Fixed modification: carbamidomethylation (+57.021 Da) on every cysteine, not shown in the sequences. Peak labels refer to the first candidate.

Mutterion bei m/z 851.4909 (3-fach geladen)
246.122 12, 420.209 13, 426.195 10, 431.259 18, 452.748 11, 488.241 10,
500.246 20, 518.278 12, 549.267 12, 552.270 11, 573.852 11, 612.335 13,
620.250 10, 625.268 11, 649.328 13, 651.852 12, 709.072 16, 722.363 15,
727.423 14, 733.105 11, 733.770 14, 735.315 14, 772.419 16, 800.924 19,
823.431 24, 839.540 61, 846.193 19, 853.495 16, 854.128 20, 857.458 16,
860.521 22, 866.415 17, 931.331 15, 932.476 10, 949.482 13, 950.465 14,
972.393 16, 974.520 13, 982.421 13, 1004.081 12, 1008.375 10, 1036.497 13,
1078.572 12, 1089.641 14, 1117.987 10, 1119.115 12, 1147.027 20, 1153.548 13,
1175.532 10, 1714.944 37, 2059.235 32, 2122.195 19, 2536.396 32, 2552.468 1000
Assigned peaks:
- 431.259: y4
- 839.540: y8
- 2059.235: y19
- 949.482: b8
- 651.852: b11²⁺
- 772.419: b13²⁺
- 800.924: b14²⁺
- 857.458: b15²⁺
- 2122.195: b19
- 1089.641: y20-H2O²⁺
- 2552.468: precursor
Possible identities:
1. NELHNLLDKPQLQGIPVLVLGNK (confidence 90%)
Elemental formula: C115H194N32O33 | Mass error: +0.9 ppm | Intensity explained: 66% | Backbone bonds with an ion: 7 of 22 | Precursor neutral mass: 2551.451 Da

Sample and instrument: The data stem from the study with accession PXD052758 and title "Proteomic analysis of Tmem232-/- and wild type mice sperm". Sample origin: Mus musculus. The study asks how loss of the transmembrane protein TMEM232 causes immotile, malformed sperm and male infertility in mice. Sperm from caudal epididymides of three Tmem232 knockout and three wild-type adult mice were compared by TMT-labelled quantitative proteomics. Sample conditions: material: sperm from caudal epididymis; time: 8 weeks old; multiplexed genotypes: Tmem232 knockout and wild type. Peptides were generated by digestion with trypsin. MS used: timsTOF Pro. Fragment m/z values are singly charged equivalents where a charge could be assigned, and as recorded otherwise.